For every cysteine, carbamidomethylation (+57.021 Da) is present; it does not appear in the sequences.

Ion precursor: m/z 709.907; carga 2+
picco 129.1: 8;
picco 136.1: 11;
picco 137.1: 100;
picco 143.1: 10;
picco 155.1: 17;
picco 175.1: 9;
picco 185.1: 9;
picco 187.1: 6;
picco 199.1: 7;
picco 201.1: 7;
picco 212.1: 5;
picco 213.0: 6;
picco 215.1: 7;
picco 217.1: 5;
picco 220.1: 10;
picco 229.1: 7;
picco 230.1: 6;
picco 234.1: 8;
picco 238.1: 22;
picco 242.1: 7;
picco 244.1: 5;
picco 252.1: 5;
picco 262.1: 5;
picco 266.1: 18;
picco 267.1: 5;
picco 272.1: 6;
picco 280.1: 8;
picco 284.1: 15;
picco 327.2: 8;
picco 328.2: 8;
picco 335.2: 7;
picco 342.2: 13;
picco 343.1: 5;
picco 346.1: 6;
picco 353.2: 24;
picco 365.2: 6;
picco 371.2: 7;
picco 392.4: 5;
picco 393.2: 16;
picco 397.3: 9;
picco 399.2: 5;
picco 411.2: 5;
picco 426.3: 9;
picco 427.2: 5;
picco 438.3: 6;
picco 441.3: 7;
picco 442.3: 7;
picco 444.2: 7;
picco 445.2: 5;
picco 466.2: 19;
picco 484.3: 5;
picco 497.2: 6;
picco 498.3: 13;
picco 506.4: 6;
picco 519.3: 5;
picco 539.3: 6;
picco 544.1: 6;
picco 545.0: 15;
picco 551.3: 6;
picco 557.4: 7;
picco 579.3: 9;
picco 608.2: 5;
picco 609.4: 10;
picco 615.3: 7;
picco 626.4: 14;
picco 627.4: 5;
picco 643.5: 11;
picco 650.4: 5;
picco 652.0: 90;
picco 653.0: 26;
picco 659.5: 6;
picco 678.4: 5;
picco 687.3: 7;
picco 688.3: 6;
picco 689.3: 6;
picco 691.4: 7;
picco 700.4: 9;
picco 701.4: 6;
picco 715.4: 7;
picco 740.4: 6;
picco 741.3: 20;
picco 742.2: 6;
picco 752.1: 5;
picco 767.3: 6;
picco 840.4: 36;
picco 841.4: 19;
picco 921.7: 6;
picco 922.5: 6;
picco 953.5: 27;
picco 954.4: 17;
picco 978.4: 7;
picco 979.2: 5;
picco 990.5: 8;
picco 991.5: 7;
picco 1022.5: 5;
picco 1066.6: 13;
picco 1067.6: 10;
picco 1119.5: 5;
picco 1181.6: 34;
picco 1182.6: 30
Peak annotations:
| m/z | ion |
|---|---|
| 137.1 | y1-H2O |
| 155.1 | y1 |
| 220.1 | b2-H2O |
| 238.1 | b2 |
| 266.1 | y2-H2O |
| 284.1 | y2 |
| 335.2 | b3-H2O |
| 353.2 | b3 |
| 397.3 | y3 |
| 438.3 | a4 |
| 466.2 | b4 |
| 498.3 | y4 |
| 551.3 | a5 |
| 579.3 | b5 |
| 609.4 | y5-NH3 |
| 626.4 | y5 |
| 627.4 | y5 13C |
| 678.4 | b6 |
| 741.3 | y6 |
| 742.2 | y6 13C |
| 840.4 | y7 |
| 841.4 | y7 13C |
| 953.5 | y8 |
| 954.4 | y8 13C |
| 1022.5 | b9 |
| 1066.6 | y9 |
| 1067.6 | y9 13C |
| 1181.6 | y10 |
| 1182.6 | y10 13C |
Shortlist:
#1 TK[Label:13C(6)15N(2)]DLIVDQTIEK[Label:13C(6)15N(2)] (confidence 0.65)
#2 TK[Label:13C(6)15N(2)]DLLVDQTIEK[Label:13C(6)15N(2)] (confidence 0.30)

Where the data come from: The material is from Homo sapiens. Spectrometer: Orbitrap Fusion. Low-resolution MS/MS; allow 0.5 m/z on fragment masses.